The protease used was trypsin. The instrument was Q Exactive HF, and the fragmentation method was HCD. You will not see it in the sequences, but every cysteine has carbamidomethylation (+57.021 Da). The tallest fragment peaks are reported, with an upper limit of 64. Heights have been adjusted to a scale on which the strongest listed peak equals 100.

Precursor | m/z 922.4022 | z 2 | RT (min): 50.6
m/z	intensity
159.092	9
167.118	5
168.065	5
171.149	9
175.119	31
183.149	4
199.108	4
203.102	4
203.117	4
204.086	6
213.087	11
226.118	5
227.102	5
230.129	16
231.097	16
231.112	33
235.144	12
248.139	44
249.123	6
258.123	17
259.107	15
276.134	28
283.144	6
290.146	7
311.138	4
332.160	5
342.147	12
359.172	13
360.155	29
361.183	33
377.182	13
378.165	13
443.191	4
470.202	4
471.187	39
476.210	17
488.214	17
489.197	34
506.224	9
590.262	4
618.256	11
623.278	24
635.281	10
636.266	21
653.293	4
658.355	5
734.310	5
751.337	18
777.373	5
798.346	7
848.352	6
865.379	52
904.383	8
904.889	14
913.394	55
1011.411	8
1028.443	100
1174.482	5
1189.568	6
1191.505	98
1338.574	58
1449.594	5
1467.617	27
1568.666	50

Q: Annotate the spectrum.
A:
  175.119 y1
  290.146 y2
  361.183 y3
  476.210 y4
  623.278 y5
  751.337 y6
  865.379 y7
  1028.443 y8
  1191.505 y9
  1338.574 y10
  1467.617 y11
  734.310 y11²⁺
  1568.666 y12
  276.134 b2
  377.182 b3
  506.224 b4
  653.293 b5
  848.352 y7-NH3
  1011.411 y8-NH3
  1174.482 y9-NH3
  1449.594 y11-H2O
  258.123 b2-H2O
  259.107 b2-NH3
  359.172 b3-H2O
  360.155 b3-NH3
  488.214 b4-H2O
  489.197 b4-NH3
  635.281 b5-H2O
  636.266 b5-NH3
  798.346 b6-H2O
  248.139 a2
  913.394 prec-H2O²⁺
  203.102 internal TE-CO
  213.087 internal TE-H2O
  231.097 internal TE
  231.112 internal FT-H2O
  249.123 internal FT
  283.144 internal FY-CO
  311.138 internal FY
  378.165 internal FTE

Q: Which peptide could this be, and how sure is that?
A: QFTEFYYNQFDADR 99%

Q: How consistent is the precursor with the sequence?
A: The computed m/z is 922.3997; the error is therefore +2.7 ppm.

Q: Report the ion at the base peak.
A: You are looking at y8 at m/z 1028.443, which corresponds to the last 8 residues (YNQFDADR), charge 1+.

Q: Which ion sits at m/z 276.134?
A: The peak at m/z 276.134 is assigned to b2, which represents the first 2 residues (QF), charge 1+.